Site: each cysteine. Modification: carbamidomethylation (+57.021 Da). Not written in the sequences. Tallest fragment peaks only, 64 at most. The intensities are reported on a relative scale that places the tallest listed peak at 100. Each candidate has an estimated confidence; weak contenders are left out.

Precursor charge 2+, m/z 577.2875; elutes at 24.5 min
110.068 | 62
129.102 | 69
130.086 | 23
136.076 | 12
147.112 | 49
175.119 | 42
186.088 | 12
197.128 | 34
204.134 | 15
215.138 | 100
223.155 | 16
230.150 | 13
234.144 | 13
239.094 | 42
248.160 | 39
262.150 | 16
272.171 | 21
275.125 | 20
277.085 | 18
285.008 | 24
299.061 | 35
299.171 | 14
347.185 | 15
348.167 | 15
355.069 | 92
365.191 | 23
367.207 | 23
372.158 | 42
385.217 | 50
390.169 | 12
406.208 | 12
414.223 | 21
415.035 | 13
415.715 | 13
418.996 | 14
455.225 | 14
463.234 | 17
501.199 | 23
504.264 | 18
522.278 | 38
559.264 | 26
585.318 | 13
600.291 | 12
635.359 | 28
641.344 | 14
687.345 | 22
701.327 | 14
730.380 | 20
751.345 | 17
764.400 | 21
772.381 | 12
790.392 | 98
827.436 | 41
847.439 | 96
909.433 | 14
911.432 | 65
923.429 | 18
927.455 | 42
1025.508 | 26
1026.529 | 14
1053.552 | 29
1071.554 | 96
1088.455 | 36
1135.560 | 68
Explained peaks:
| m/z | ion |
|---|---|
| 147.112 | y1 |
| 248.160 | y2 |
| 385.217 | y3 |
| 522.278 | y4 |
| 635.359 | y5 |
| 764.400 | y6 |
| 911.432 | y7 |
| 390.169 | b3 |
| 129.102 | y1-H2O |
| 130.086 | y1-NH3 |
| 230.150 | y2-H2O |
| 367.207 | y3-H2O |
| 504.264 | y4-H2O |
| 847.439 | y7-CH4SO |
| 372.158 | b3-H2O |
| 501.199 | b4-H2O |
| 751.345 | b6-H2O |
| 215.138 | a2 |
Proposed peptide: EIM(ox)ELHHTK
Match confidence: high, 99%
Modified residues: oxidation on M3
Calculated mass: 1152.5597 Da
Precursor mass error: +0.6 ppm
Share of listed intensity explained: 37%
Protein match: Superoxide dismutase (g.24688, A0A1B6FT12)
Residues: 41-49
Order not shown by the fragments: E1-I2

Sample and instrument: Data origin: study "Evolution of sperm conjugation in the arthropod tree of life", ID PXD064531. The study traces how sperm conjugation evolved across arthropods and uses comparative proteomics of spermatostyles (sperm conjugate structures) from true bugs to test for molecular convergence with beetles. Spermatostyles pooled from several males were prepared in two replicate samples per species, each split into four gel slices. Sample details: organism: Cuerna striata; material: spermatostyles (pooled from several males); extract: SDS-PAGE gel slice, in-gel tryptic digest; fraction: gel slice 4. The digest was prepared with trypsin. The data come from Orbitrap Fusion Lumos.